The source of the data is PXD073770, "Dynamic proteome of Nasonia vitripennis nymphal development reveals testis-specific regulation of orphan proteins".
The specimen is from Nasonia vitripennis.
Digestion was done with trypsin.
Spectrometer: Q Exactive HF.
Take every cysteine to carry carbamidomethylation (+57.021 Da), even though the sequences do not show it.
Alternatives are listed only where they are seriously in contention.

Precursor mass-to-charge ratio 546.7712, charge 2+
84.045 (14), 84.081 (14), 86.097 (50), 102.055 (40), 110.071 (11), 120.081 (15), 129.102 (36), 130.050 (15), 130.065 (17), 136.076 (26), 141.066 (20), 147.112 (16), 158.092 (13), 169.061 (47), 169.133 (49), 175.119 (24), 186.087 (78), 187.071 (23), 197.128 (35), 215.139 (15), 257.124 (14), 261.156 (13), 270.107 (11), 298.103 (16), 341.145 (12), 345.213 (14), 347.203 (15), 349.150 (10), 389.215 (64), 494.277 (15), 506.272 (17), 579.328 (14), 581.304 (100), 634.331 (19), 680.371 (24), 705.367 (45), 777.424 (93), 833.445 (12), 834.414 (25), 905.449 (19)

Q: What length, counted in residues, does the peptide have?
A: Residue count: 10.

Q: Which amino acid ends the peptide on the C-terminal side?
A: That is arginine (R).

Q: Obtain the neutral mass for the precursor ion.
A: 1091.528 Da, found by subtracting 1.00728 from the m/z and multiplying the difference by 2.

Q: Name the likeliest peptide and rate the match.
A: EGEPVSFTAR, probability 99%

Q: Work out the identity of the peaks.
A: 84.045 [immonium E-H2O], 102.055 [a1], 120.081 [immonium F], 158.092 [y1-NH3], 169.061 [b2-H2O], 169.133 [int. PV-CO], 175.119 [y1], 187.071 [b2], 197.128 [int. PV], 298.103 [b3-H2O], 347.203 [y3], 389.215 [y7++], 581.304 [y5], 680.371 [y6], 777.424 [y7]

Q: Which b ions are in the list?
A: b2.

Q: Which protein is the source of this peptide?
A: Titin (A0A7M7QQV0), residues 472 to 481 (other genes whose proteins hold it: 8).

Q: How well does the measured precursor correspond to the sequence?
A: Computed m/z 546.7696, giving +2.8 ppm error.

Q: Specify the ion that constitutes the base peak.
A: Identity of m/z 581.304: y5 - the last 5 residues (SFTAR), charge 1+.